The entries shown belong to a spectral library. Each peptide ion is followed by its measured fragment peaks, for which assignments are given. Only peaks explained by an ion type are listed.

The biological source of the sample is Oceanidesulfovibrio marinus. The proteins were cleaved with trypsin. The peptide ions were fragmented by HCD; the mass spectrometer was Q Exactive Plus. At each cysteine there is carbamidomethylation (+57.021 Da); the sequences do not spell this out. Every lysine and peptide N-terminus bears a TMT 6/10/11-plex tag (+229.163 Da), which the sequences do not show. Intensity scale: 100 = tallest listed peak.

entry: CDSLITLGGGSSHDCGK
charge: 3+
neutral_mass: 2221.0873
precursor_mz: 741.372
peak_list:
  - [1190.54, 40, "y10+"]
  - [1089.58, 19, "b8+"]
  - [919.47, 42, "b6+"]
  - [908.44, 26, "y16-NH3++"]
  - [901.47, 25, "b6-H2O+"]
  - [845.41, 29, "y5+"]
  - [818.43, 58, "b5+"]
  - [815.39, 30, "b14++"]
  - [735.37, 55, "parent-H2O+++"]
  - [708.35, 100, "y4+"]
  - [705.34, 63, "b4+"]
  - [702.84, 25, "y12++"]
  - [652.32, 23, "y11++"]
  - [595.77, 50, "y10++"]
  - [593.33, 79, "y3+"]
  - [592.26, 20, "b3+"]
  - [567.26, 27, "y9++"]
  - [538.75, 24, "y8++"]
  - [510.24, 20, "y7++"]
  - [505.23, 34, "b2+"]
  - [466.73, 55, "y6++"]
  - [433.30, 40, "y2+"]
  - [423.21, 90, "y5++"]
  - [376.28, 19, "y1+"]
  - [230.17, 48, "tag ion"]
  - [110.07, 65, "immonium H"]
How sure: near certain

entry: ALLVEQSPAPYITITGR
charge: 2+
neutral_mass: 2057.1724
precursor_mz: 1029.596
peak_list:
  - [1757.98, 9, "y16+"]
  - [1644.90, 19, "y15+"]
  - [1531.81, 29, "y14+"]
  - [1432.74, 37, "y13+"]
  - [1303.70, 24, "y12+"]
  - [1286.68, 8, "y12-NH3+"]
  - [1175.64, 33, "y11+"]
  - [1138.67, 22, "b9+"]
  - [1088.61, 55, "y10+"]
  - [1021.09, 26, "parent-H2O++ iso1"]
  - [1020.59, 15, "parent-H2O++"]
  - [970.58, 43, "b7+"]
  - [920.52, 19, "y8+"]
  - [883.55, 36, "b6+"]
  - [755.49, 48, "b5+"]
  - [626.44, 73, "b4+"]
  - [598.45, 6, "a4+"]
  - [547.32, 17, "y5+"]
  - [527.37, 100, "b3+"]
  - [499.38, 11, "a3+"]
  - [446.27, 7, "y4+"]
  - [414.29, 77, "b2+"]
  - [386.30, 12, "a2+"]
  - [333.19, 14, "y3+"]
  - [301.21, 64, "b1+"]
  - [273.21, 18, "a1+"]
  - [232.14, 9, "y2+"]
  - [230.17, 45, "tag ion"]
  - [175.12, 18, "y1+"]
How sure: near certain

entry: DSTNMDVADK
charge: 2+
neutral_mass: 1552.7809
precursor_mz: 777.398
peak_list:
  - [1209.60, 10, "y9+"]
  - [1178.52, 34, "b9+"]
  - [1122.56, 5, "y8+"]
  - [1063.49, 7, "b8+"]
  - [1021.52, 5, "y7+"]
  - [992.45, 12, "b7+"]
  - [907.47, 6, "y6+"]
  - [893.39, 42, "b6+"]
  - [768.89, 31, "parent-NH3++"]
  - [768.39, 20, "parent-H2O++"]
  - [661.41, 33, "y4+"]
  - [647.32, 10, "b4+"]
  - [562.34, 19, "y3+"]
  - [533.28, 7, "b3+"]
  - [491.30, 13, "y2+"]
  - [432.23, 9, "b2+"]
  - [376.27, 100, "y1+"]
  - [345.20, 28, "b1+"]
  - [230.17, 56, "tag ion"]
How sure: near certain